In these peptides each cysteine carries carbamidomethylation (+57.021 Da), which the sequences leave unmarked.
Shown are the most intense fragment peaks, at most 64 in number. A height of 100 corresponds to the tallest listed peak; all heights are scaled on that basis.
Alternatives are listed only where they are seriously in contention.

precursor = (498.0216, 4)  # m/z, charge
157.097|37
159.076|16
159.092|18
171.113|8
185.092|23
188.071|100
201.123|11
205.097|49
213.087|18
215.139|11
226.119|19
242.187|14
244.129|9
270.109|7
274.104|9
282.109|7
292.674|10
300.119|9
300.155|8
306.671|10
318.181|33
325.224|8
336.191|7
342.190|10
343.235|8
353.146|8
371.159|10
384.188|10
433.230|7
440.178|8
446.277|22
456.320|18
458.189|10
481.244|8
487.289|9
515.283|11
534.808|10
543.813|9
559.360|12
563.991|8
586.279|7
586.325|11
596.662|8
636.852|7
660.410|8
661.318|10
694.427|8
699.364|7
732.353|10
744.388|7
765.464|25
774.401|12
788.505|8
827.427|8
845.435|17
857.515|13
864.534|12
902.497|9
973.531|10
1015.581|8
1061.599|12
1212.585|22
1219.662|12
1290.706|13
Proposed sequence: SPDGTKIASASADKTIKIW (secure, 99%)
Modifications: none | Chemical formula: C88H145N23O29 | Calculated monoisotopic mass: 1988.0579 Da | Precursor error: -0.3 ppm | Matched intensity: 42% | Protein match: Actin-interacting protein 1 (unc-78, Q11176) | Position in protein: 248-266 | Protein's organism: Caenorhabditis elegans | Residues the ladder does not order: S1-P2, G4-T5, S9-A10, S11-D13
Fragment assignments: 157.10 = a2+ | 159.09 = W immonium | 185.09 = b2+ | 205.10 = y1+ | 270.11 = PDG internal | 274.10 = DGT internal | 282.11 = b3-H2O+ | 300.12 = b3+ | 318.18 = y2+ | 325.22 = TKI-H2O internal | 343.24 = TKI internal | 371.16 = PDGT internal | 440.18 = b5-H2O+ | 446.28 = y3+ | 456.32 = TIKI internal | 458.19 = b5+ | 559.36 = y4+ | 563.99 = y16+++ | 586.28 = b6+ | 636.85 = y12-H2O++ | 660.41 = y5+ | 699.36 = b7+ | 788.51 = y6+ | 1061.60 = y9+ | 1219.66 = y11+ | 1290.71 = y12+

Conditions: Sample origin: Caenorhabditis elegans. Recorded for this sample: strain: syp-4::ha(ie29); gfp::cosa-1(meIs8); genotype: HA-tagged SYP-4, GFP-tagged COSA-1; material: meiotic nuclei from germline; time: young adult (48 hours after L1); medium: peptone-enriched nematode growth medium with E. coli OP50; treatment: bait: anti-HA antibody (SYP-4::HA); extract: anti-HA immunoprecipitation, in-gel digestion. Peptides were generated by digestion with chymotrypsin.